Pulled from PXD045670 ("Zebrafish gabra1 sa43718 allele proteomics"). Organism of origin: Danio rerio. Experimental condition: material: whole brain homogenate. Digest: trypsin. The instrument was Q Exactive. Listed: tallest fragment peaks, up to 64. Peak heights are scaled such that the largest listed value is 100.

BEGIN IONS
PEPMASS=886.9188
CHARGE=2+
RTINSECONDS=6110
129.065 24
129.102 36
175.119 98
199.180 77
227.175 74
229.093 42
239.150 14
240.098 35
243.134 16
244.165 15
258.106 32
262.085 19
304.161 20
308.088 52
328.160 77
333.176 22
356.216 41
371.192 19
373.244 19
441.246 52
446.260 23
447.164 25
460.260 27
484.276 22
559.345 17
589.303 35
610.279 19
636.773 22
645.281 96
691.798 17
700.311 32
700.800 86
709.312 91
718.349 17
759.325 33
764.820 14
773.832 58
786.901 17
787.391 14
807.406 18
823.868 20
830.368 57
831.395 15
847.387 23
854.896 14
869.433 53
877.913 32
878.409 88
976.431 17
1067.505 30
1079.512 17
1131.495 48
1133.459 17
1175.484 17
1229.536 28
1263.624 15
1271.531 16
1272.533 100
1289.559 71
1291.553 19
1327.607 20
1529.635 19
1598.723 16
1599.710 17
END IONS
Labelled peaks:
y1	175.119
a2	199.180
b2	227.175
EQ-H2O internal	240.098
LE internal	243.134
EQ internal	258.106
y2	304.161
b3	356.216
LEQ internal	371.192
y3	460.260
b4	484.276
y4	589.303
y10-NH3++	636.773
y10++	645.281
y11-H2O++	700.311
y11-NH3++	700.800
y11++	709.312
y5	718.349
y12-H2O++	764.820
y12++	773.832
y13++	830.368
y6	847.387
parent-H2O++	877.913
parent-NH3++	878.409
y7	976.431
y9-NH3	1175.484
y10-H2O	1271.531
y10-NH3	1272.533
y10	1289.559
y12-NH3	1529.635
b13	1598.723
Suggested sequence: ILEQPSEEEEERER
Probability: 99%
Modifications: none
Precursor error: +0.3 ppm
Bond coverage: 11 of 13
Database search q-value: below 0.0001
From protein: Serrate RNA effector molecule homolog (srrt, Q66I22)
Position in protein: 271-284
Taxon: Danio rerio
Stretches of unproven order: P5-E7